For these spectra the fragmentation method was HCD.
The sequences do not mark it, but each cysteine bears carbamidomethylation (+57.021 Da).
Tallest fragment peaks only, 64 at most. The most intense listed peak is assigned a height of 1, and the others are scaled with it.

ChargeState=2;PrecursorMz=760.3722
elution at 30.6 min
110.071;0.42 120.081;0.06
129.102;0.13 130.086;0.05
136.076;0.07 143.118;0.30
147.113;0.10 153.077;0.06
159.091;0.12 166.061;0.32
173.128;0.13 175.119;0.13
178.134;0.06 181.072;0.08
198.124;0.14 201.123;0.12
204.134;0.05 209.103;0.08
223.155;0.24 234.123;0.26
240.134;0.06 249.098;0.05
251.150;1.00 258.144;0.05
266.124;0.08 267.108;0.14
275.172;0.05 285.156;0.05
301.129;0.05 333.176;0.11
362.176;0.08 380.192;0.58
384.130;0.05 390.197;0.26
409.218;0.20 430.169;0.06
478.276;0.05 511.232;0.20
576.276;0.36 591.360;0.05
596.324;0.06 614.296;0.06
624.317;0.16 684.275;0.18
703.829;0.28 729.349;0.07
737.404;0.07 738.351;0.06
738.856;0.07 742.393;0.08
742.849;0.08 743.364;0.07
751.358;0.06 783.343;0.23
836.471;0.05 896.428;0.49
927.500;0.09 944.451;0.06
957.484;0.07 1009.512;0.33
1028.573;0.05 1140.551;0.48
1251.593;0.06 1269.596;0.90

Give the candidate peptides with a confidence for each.
LHEMILVCDAYR (99%)

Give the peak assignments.
b2	251.15
y10	1269.60
b3	380.19
y7	896.43
y9	1140.55
imm. H	110.07
y8	1009.51
y11(2+)	703.83
a2	223.16
y6	783.34
b4	511.23
y3	409.22
y5	684.28
b5	624.32
HE internal	267.11
y1	175.12
imm. Y	136.08
b6	737.40
y10-H2O	1251.59
a5	596.32
HE-H2O internal	249.10
b7	836.47

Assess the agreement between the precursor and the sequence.
Calc. m/z 760.3734, error -1.6 ppm.

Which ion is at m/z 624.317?
The ion at m/z 624.317 is b5, corresponding to the first 5 residues (LHEMI), charge 1+.